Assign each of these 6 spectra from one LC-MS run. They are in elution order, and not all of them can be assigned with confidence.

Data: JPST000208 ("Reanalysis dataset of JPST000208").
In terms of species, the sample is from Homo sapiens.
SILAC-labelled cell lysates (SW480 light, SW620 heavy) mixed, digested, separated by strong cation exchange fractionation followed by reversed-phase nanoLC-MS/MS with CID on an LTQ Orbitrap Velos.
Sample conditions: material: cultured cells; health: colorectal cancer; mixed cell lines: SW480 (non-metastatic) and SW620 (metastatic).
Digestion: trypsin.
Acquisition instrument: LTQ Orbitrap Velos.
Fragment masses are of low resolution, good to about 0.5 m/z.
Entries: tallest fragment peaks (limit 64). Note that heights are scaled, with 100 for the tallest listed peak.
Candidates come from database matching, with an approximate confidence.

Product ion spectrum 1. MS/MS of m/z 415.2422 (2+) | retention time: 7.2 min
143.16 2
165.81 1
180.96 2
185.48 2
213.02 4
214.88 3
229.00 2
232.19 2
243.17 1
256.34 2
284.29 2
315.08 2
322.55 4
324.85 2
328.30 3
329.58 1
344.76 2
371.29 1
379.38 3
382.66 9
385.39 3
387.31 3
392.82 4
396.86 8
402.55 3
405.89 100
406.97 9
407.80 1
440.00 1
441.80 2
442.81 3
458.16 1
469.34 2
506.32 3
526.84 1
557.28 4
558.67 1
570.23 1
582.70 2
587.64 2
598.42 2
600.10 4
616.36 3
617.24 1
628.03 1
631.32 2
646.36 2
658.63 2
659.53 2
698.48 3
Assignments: no assignments
Rank 1: no confident match

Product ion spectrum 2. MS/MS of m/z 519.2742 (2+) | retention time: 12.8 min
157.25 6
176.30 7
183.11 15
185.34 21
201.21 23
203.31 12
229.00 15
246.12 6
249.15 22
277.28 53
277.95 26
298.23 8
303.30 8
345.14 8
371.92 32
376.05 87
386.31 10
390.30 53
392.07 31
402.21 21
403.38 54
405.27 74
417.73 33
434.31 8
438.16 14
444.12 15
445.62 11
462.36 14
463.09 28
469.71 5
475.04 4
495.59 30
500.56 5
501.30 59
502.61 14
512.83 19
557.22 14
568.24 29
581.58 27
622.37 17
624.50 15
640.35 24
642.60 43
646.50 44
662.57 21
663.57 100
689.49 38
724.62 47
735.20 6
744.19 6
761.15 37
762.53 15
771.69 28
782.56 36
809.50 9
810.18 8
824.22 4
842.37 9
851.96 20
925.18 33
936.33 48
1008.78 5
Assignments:
246.12  y2 +AR
390.30  y4 +SG
761.15  y8
376.05  b3 +IYV
463.09  b4 +S
735.20  b7 +ANS
229.00  y2-NH3
557.22  y6-H2O
744.19  y8-NH3
249.15  a2
Rank 1: IYVSANSGAR
Conf.: 0.65

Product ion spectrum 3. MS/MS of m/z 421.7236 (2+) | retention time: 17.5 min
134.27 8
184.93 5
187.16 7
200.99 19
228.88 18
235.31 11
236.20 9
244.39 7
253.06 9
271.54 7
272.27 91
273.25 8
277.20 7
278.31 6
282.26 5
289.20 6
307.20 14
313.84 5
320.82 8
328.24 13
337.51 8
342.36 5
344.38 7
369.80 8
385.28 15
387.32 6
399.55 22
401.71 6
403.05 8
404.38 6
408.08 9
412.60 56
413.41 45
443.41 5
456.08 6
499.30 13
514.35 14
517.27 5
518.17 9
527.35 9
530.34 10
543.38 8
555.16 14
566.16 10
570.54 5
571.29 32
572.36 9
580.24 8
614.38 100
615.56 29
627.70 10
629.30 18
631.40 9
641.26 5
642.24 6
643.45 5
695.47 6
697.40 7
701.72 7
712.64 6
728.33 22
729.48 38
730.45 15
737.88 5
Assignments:
272.27  y2 +PR
387.32  y3 +D
614.38  y6 +VGA
328.24  b3 +EVV
385.28  b4 +G
571.29  b6 +AD
695.47  y7-H2O
412.60  precursor-H2O^2+
572.36  b6 13C
615.56  y6 13C
Rank 1: EVVGADPR
Conf.: 0.35
Alternatives: IDPTSGPR, 0.15
The evidence is split between these peptides.

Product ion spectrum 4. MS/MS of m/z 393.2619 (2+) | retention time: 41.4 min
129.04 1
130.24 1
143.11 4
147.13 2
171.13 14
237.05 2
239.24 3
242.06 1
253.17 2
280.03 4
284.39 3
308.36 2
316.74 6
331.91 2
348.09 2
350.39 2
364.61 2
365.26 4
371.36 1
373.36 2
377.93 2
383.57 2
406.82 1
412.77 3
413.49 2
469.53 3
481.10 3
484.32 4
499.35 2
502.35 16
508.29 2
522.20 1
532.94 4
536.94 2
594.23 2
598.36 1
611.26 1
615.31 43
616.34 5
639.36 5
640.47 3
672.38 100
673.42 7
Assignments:
147.13  y1 +K
373.36  y3 +II
502.35  y4 +E
615.31  y5 +I
308.36  y5^2+
672.38  y6 +G
171.13  b2 +IG
284.39  b3 +I
639.36  b6 +EII
484.32  y4-H2O
508.29  b5-H2O
143.11  a2
616.34  y5 13C
640.47  b6 13C
673.42  y6 13C
Rank 1: IGIEIIK
Conf.: 0.85

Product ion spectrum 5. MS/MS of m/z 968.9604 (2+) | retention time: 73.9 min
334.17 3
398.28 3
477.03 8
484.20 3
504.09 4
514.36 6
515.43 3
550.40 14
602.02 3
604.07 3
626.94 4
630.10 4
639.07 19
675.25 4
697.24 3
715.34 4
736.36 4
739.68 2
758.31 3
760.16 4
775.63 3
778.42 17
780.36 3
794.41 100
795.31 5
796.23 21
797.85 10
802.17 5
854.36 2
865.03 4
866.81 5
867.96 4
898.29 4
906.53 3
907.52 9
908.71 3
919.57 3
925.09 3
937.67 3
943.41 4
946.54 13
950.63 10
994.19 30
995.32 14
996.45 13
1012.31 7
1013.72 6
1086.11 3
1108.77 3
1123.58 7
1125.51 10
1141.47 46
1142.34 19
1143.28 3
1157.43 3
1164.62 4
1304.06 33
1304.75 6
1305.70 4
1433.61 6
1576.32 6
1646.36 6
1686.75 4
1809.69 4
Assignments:
550.40  y5
697.24  y6 +F
794.41  y7 +P
907.52  y8 +L
994.19  y9 +S
1141.47  y10 +F
1304.75  y11 +Y
796.23  b6
943.41  b7 +F
1123.58  y10-H2O
778.42  b6-H2O
1012.31  b8-H2O
1125.51  b9-H2O
1686.75  b14-NH3
477.03  a4
795.31  y7 13C
908.71  y8 13C
995.32  y9 13C
1142.34  y10 13C
1305.70  y11 13C
Rank 1: [-17.0265]-QETYKYFSLPFC[+57.0215]VGSK
Conf.: 0.90

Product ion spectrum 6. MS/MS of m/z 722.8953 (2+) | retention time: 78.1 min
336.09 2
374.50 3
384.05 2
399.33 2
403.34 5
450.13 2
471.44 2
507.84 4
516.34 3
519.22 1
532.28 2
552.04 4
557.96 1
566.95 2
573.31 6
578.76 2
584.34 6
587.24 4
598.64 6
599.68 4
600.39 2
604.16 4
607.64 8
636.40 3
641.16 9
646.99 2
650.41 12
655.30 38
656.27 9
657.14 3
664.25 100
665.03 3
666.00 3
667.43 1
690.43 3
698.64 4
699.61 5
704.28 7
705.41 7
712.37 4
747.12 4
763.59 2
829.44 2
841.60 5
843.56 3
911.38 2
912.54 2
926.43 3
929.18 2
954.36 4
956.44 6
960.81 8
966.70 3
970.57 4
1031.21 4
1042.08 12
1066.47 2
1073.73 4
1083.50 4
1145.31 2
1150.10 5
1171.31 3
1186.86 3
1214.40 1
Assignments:
403.34  y3 +ERV
516.34  y4 +L
829.44  y7 +LEA
960.81  y8 +M
1073.73  y9 +I
1186.86  y10 +I
664.25  b12^2+
712.37  b7-NH3
841.60  b8-NH3
Rank 1: GNSIIMLEALERV
Conf.: 0.80